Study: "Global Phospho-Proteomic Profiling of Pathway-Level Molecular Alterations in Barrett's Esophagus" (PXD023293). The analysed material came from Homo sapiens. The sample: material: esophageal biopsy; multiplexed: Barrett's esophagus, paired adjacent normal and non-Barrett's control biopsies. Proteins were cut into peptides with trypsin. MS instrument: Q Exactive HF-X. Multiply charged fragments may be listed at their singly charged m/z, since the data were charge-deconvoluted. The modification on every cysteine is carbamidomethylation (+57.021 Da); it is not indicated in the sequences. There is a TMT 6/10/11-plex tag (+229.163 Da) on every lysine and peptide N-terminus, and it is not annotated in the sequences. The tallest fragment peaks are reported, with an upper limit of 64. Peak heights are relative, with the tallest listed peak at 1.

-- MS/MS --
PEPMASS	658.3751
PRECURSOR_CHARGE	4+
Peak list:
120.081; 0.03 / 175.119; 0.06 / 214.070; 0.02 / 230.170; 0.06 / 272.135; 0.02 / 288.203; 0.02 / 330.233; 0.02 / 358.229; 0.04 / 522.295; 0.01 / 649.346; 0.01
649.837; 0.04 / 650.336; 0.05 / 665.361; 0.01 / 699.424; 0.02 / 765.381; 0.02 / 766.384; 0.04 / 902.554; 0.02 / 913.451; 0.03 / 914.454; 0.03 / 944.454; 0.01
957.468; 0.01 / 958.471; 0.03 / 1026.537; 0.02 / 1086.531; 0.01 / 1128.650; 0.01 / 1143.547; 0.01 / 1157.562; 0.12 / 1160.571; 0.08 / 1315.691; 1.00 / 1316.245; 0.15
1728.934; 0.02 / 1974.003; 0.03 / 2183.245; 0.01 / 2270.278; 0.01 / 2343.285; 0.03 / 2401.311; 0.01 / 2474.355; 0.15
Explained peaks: 175.119 y1; 288.203 y2; 2183.245 y14; 2270.278 y15; 902.554 b4; 1128.650 b6; 1728.934 b11; 2343.285 b14; 230.170 tag ion
Leading candidate: MSPKPELTEEQKQEIR [0.90]
Modified residues: only the fixed ones
Calculated mass: 2629.4718 Da
Share of listed intensity explained: 11%
Bonds covered: 7 of 15
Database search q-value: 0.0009
Protein's organism: Homo sapiens
Neutral mass: 2629.471 Da